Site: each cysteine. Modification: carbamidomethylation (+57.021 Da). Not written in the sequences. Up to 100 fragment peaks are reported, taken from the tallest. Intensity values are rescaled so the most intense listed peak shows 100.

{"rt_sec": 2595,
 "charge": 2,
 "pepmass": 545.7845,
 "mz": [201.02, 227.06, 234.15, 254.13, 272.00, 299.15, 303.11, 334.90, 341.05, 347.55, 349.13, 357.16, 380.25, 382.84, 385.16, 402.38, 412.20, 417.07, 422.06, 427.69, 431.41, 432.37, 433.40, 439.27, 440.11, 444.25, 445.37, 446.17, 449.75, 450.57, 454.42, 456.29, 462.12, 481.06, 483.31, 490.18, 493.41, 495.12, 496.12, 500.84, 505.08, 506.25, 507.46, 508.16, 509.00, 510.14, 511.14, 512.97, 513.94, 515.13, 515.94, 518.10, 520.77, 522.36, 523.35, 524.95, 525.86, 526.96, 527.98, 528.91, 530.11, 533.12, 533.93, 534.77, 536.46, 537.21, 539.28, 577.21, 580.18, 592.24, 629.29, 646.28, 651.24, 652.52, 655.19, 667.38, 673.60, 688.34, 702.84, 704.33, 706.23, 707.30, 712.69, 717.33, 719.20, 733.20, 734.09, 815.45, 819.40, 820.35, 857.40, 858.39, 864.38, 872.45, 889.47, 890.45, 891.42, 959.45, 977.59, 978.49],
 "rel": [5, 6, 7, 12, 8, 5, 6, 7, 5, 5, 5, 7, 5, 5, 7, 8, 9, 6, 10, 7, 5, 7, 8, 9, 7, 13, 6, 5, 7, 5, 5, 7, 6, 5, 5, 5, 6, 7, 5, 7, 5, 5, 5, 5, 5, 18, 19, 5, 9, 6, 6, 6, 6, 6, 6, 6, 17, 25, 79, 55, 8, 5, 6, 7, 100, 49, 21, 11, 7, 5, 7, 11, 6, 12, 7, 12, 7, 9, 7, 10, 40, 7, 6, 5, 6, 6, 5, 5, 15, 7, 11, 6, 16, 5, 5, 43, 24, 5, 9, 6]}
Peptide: LSALEDLDSK (prob. 99%)
PTMs: none
Formula: C46H79N11O19
Matched intensity: 33%
Order not shown by the fragments: S9-K10
Peak identities: [(201.02, "b2"), (234.15, "y2"), (254.13, "b3-H2O"), (272.00, "b3"), (349.13, "y3"), (385.16, "b4"), (444.25, "y4-H2O"), (462.12, "y4"), (536.46, "precursor-H2O++"), (577.21, "y5"), (629.29, "b6"), (688.34, "y6-H2O"), (706.23, "y6"), (707.30, "y6 isotope"), (819.40, "y7"), (820.35, "y7 isotope"), (857.40, "b8"), (858.39, "b8 isotope"), (872.45, "y8-H2O"), (890.45, "y8"), (891.42, "y8 isotope"), (959.45, "y9-H2O"), (977.59, "y9"), (978.49, "y9 isotope")]

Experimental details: Proteins were proteolysed with trypsin. Fragmentation | CID. The fragment scans are low resolution (about ±0.5 m/z).